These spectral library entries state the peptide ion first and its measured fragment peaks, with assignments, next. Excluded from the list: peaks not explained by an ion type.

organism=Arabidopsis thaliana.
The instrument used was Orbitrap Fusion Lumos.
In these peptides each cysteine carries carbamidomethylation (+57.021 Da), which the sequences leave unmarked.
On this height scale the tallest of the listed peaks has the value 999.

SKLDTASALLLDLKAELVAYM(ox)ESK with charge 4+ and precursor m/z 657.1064
129.102 395 y1-H2O
130.086 31 y1-NH3
136.076 124 Y immonium
143.118 44 internal VA-CO
147.113 69 y1
171.113 42 internal VA
199.181 96 internal LL-CO
201.123 42 internal LD-CO
216.134 96 b2
227.175 61 internal LL
229.118 77 internal LD
234.145 114 y2
242.186 71 internal KL
277.086 32 internal M(ox)E
329.182 33 internal KAE
337.147 75 y5 2+
342.202 121 internal LLD
345.176 40 y3-H2O
357.213 43 internal KLD
363.188 65 y3
372.665 85 y6 2+
378.698 82 b8-H2O 2+
387.703 32 b8 2+
422.199 48 y7 2+
428.250 41 internal DLKA
442.266 108 internal LKAE
444.245 115 b4
446.224 50 y4-CH4SO
455.287 49 internal LLLD
470.297 37 internal LDLK
500.788 45 b10 2+
510.223 203 y4
545.294 37 b5
598.321 32 b6-H2O
609.288 145 y5-CH4SO
616.329 85 b6
642.830 130 y11 2+
673.286 521 y5
680.325 285 y6-CH4SO
685.350 116 b7-H2O
699.372 172 y12 2+
703.363 104 b7
724.885 54 y13-CH4SO 2+
744.324 999 y6
756.390 158 b8-H2O
756.885 298 y13 2+
770.950 72 b15 2+
774.399 589 b8
779.389 74 y7-CH4SO
781.426 87 y14-CH4SO 2+
813.427 407 y14 2+
813.928 485 y14 2+ iso1
835.473 387 b16 2+
843.391 275 y7
859.486 37 a9
869.472 72 b9-H2O
869.968 265 y15 2+
887.484 585 b9
892.016 202 b17 2+
926.514 83 y16 2+
956.476 123 y8
982.557 37 b10-H2O
1000.569 264 b10
1021.520 32 y9-CH4SO
1085.517 88 y9
1092.560 81 y10-CH4SO
1113.653 91 b11
1156.556 246 y10
1228.679 72 b12
1284.647 42 y11
1341.763 80 b13
Assignment confidence: near certain, 99%

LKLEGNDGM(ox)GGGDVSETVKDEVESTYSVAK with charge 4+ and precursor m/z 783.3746
129.103 867 y1-H2O
130.086 95 y1-NH3
136.076 249 Y immonium
143.118 89 internal VA-CO
147.113 271 y1
171.113 79 internal VA
187.108 94 internal VS
201.124 290 y2-NH3
218.150 187 y2
229.119 109 internal EV
240.135 67 internal SVA-H2O
242.186 193 b2
243.134 73 internal LE
258.145 67 internal SVA
287.099 120 internal GND
355.271 97 b3
385.706 82 b7 2+
404.251 132 y4
414.217 75 b8 2+
484.313 166 b4
567.316 131 y5
622.273 95 b13-NH3 2+
630.780 282 b13 2+
668.362 103 y6
678.341 155 y12 2+
755.396 365 y7
767.383 115 prec-CH4SO 4+
767.625 166 prec-CH4SO 4+ iso1
767.874 83 prec-CH4SO 4+ iso2
770.408 122 b7
810.403 68 b8-NH3
827.427 314 b8
842.917 255 y15 2+
877.430 111 y16-H2O 2+
884.437 425 y8
886.434 995 y16 2+
935.971 295 y17 2+
967.472 70 b10-CH4SO
974.464 143 b9
983.514 123 y9
993.485 212 y18 2+
1021.994 339 y19 2+
1041.502 77 y20-H2O 2+
1050.504 271 y20 2+
1070.005 85 y21-H2O 2+
1074.492 124 b21 2+
1079.014 999 y21 2+
1095.520 122 y10-NH3
1096.529 162 y10-NH3 iso1
1112.540 116 y10
1227.574 240 y11
1260.551 156 b13
1355.664 152 y12
Assignment confidence: near certain, 99%

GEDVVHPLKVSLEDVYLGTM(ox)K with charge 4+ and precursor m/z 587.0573
110.072 172 H immonium
129.102 563 y1-H2O
130.087 121 y1-NH3
136.076 999 Y immonium
147.113 219 y1
159.077 333 a2
187.072 291 b2
294.148 91 y2
302.098 118 b3
373.172 68 a4
388.219 223 y4-CH4SO
401.166 79 b4
434.207 190 y4-H2O
451.231 99 internal DVVH
452.218 702 y4
501.303 199 y5-CH4SO
565.305 476 y5
637.292 168 b6
664.371 175 y6-CH4SO
702.391 85 b13 2+
720.386 196 y19 3+
728.367 328 y6
750.889 75 b14-H2O 2+
751.370 176 b14-NH3 2+
759.897 546 b14 2+
809.432 212 b15 2+
847.433 80 b8
854.964 106 y15 2+
942.460 105 y8
Assignment confidence: near certain, 99%

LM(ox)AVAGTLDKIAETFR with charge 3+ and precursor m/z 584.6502
120.081 225 F immonium
143.118 83 internal AV-CO
157.134 65 internal IA-CO
171.113 116 internal AV
175.120 75 y1
185.129 67 internal IA
197.129 157 b2-CH4SO
203.118 84 y3-H2O 2+
215.139 105 internal TL
219.079 63 internal M(ox)A
242.150 42 internal AVA
244.130 62 internal DK
261.127 260 b2
268.166 55 b3-CH4SO
318.149 50 internal M(ox)AV
332.164 167 b3
423.235 71 y3
432.751 75 y7 2+
552.277 124 y4
563.321 139 prec-CH4SO 3+
597.334 49 y10 2+
623.316 430 y5
625.842 158 y11 2+
652.356 75 y12-H2O 2+
661.361 579 y12 2+
710.895 291 y13 2+
736.401 291 y6
746.417 999 y14 2+
787.933 83 y15-CH4SO 2+
788.434 125 y15-CH4SO 2+ iso1
819.930 117 y15 2+
864.495 133 y7
979.522 203 y8
1092.611 91 y9
1250.676 80 y11
1321.711 80 y12
Assignment confidence: near certain, 99%

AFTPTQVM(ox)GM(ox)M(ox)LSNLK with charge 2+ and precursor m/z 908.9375
120.081 91 F immonium
129.103 223 y1-H2O
130.087 70 y1-NH3
147.113 197 y1
191.118 233 a2
219.113 379 b2
260.198 84 y2
309.156 142 internal PTQ-H2O
320.161 205 b3
327.167 211 internal PTQ
374.241 91 y3
426.235 126 internal PTQV
461.273 188 y4
573.268 63 internal PTQVM(ox)
574.356 64 y5
650.312 78 y11 2+
717.362 671 y13-CH4SO 2+
727.384 92 b7-H2O
740.358 86 y13-H2O 2+
740.853 135 y13-NH3 2+
749.361 999 y13 2+
767.885 249 y14-CH4SO 2+
790.881 113 y14-H2O 2+
799.884 280 y14 2+
861.451 137 y8-CH4SO
899.938 71 prec-H2O 2+
900.452 72 prec-H2O 2+ iso1
925.452 224 y8
1008.489 312 y9-CH4SO
1072.484 362 y9
1107.560 213 y10-CH4SO
1171.553 211 y10
1235.627 74 y11-CH4SO
1299.618 84 y11
1336.668 80 y12-CH4SO
1400.663 80 y12
1433.717 189 y13-CH4SO
1497.715 165 y13
Assignment confidence: near certain, 99%